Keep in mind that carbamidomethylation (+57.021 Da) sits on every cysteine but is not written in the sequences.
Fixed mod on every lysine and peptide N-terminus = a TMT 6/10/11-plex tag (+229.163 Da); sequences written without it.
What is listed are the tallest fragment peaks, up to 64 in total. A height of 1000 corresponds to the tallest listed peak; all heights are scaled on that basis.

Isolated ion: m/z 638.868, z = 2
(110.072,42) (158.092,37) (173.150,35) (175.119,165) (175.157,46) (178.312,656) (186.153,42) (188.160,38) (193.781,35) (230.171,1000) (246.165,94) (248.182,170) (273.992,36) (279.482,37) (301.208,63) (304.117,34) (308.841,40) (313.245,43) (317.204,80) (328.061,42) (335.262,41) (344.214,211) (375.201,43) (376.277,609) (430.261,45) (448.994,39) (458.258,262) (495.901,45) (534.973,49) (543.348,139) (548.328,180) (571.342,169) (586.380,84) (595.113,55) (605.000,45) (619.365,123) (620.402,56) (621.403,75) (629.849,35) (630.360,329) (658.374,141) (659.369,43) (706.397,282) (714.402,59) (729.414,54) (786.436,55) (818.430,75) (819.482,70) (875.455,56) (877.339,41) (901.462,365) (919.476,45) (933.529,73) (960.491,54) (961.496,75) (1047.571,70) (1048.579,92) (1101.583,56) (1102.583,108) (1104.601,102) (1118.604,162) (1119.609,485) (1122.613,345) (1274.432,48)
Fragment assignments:
y1 +K	376.28
y3 +GD	548.33
y4 +A	619.37
y5 +S	706.40
y6 +L	819.48
y7 +N	933.53
b1 +N	344.21
b2 +N	458.26
b3 +L	571.34
b4 +S	658.37
b5 +A	729.41
b6 +G	786.44
b7 +D	901.46
a2	430.26
a3	543.35
precursor-NH3 2+	630.36
whole tag	230.17
Proposed peptides:
#1 NNLSAGDK (99%)
Mods: only the fixed ones
Chemical formula: C48[13C]8H95N13[15N]2O18
Calculated monoisotopic mass: 1275.7189 Da
Cleavages seen: 7 of 7
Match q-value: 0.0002
Residues the ladder does not order: none

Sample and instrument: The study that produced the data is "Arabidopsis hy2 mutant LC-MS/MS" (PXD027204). Sample organism: Arabidopsis thaliana. Recorded for this sample: strain: Col-4; material: seedlings; genotype: wild type; medium: half-strength Murashige and Skoog, 1% sucrose, agar; fraction: 5. The peptides result from digestion with trypsin. The fragmentation method was HCD, and the measurements were made on Orbitrap Fusion Lumos.